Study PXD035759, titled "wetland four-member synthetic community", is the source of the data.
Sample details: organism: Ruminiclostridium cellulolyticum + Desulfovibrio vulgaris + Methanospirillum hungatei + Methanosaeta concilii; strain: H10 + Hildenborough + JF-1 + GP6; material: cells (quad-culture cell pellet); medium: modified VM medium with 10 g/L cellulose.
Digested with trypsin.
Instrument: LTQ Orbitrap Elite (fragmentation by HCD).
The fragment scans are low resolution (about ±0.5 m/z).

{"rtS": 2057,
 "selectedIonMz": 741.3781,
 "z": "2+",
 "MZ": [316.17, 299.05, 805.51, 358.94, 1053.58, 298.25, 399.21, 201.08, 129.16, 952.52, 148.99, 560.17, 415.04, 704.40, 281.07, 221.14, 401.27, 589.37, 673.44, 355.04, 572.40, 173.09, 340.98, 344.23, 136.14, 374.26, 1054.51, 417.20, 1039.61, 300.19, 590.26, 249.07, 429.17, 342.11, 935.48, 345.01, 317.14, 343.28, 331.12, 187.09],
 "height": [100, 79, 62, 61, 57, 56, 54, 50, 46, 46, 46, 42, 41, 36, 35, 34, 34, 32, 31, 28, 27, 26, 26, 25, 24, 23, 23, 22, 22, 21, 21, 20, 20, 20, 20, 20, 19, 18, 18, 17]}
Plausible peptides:
- ISDITFTN[Deamidated]GSAKLN: 95%
Modifications: deamidation on N8 | Molecular formula: C64H104N16O24 | Theoretical neutral mass: 1480.7409 Da | Backbone bonds with an ion: 8 of 13 | Protein: Cellulosome anchoring protein cohesin region (Ccel_0728, B8I7V0) | Residues: 1533-1546 | Organism: Ruminiclostridium cellulolyticum | Order not shown by the fragments: I1-S2, G9-A11, K12-N14
Ion assignments:
316.17,b3+
805.51,y8+
1053.58,y10+
298.25,b3-H2O+
201.08,b2+
952.52,y9+
704.40,y7+
401.27,a4+
589.37,y6+
572.40,y6-NH3+
173.09,a2+
374.26,y3+
1054.51,y10+ iso1
429.17,b4+
935.48,y9-NH3+